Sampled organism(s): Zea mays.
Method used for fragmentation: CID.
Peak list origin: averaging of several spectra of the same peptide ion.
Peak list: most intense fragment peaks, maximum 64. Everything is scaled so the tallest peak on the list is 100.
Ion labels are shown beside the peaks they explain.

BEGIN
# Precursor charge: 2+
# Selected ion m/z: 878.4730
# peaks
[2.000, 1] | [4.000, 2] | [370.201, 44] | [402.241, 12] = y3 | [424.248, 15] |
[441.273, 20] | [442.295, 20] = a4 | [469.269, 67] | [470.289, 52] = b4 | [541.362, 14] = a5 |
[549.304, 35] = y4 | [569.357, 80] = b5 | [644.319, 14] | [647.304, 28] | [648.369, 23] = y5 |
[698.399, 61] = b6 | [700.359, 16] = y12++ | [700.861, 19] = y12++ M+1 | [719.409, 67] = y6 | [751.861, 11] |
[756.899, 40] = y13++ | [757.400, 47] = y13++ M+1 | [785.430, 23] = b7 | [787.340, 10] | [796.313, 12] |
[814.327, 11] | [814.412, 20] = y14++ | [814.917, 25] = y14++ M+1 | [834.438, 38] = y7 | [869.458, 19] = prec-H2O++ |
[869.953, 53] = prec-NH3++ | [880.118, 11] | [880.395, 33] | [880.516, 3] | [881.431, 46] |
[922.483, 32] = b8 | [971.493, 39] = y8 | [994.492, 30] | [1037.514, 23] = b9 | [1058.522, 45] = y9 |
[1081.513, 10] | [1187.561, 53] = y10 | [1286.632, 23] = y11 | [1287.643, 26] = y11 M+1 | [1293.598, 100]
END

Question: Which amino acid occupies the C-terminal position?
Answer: Arginine (R).

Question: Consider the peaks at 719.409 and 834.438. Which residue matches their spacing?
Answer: Measured gap 115.029 versus residue mass 115.027: a match to aspartate (D).

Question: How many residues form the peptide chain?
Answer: 15 residues long.

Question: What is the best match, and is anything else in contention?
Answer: KDLLVESHDAVFQVR
How sure: secure, 99%